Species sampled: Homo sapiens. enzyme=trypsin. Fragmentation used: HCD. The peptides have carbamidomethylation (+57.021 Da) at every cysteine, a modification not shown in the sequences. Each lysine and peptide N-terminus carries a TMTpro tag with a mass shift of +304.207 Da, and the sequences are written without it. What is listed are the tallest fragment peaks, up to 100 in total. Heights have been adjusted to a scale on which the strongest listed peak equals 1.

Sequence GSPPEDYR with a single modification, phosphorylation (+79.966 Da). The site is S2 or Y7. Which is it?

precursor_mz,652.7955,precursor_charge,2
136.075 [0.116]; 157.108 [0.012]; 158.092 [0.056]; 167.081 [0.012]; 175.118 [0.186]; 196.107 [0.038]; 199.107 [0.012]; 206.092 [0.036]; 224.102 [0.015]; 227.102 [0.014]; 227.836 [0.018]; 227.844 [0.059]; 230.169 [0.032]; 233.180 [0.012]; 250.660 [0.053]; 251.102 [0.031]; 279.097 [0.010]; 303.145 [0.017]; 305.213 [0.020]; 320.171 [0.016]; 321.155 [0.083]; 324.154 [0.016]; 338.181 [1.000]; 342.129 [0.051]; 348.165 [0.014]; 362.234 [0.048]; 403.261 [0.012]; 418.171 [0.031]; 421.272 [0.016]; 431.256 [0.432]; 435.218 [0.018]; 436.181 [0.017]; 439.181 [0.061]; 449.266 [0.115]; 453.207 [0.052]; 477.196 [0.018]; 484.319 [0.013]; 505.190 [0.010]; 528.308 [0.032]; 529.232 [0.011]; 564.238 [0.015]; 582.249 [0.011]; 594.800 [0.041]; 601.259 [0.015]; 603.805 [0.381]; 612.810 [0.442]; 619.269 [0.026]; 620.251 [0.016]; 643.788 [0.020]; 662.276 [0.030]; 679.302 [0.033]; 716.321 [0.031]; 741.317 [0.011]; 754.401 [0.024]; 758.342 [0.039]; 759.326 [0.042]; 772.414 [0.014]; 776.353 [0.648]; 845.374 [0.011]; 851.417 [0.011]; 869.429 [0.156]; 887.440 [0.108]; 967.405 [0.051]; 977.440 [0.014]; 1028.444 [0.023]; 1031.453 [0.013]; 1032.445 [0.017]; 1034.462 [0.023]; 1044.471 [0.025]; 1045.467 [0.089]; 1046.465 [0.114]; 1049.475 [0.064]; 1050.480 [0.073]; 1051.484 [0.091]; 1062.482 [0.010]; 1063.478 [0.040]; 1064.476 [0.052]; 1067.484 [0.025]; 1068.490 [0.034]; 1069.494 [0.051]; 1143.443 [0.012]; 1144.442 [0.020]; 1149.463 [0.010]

A modification at S2 accounts for y2 at 338.181, y3 at 453.207 and y6 at 776.353, whereas one at Y7 does not. GS(ph)PPEDYR, with S2 as the site.

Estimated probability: 99%
Marked peaks: Imm-Y = 136.075 | y1-H2O = 157.108 | y1-NH3 = 158.092 | y1 = 175.118 | int(PE-CO) = 199.107 | int(PE) = 227.102 | int(DY-CO) = 251.102 | int(DY) = 279.097 | whole tag = 305.213 | y2-H2O = 320.171 | y2-NH3 = 321.155 | int(PPE) = 324.154 | y2 = 338.181 | int(PED) = 342.129 | b1 = 362.234 | b2-H3PO4 = 431.256 | y3-NH3 = 436.181 | int(PPED) = 439.181 | y3 = 453.207 | int(PEDY) = 505.190 | b3-H3PO4 = 528.308 | b2 = 529.232 | y4-H2O = 564.238 | y4 = 582.249 | parent-H3PO4^2 = 603.805 | parent-H2O^2 = 643.788 | y5-NH3 = 662.276 | y5 = 679.302 | b5-H3PO4 = 754.401 | y6-H2O = 758.342 | y6-NH3 = 759.326 | y6 = 776.353 | y7-H3PO4 = 845.374 | b6-H3PO4 = 869.429 | b6 = 967.405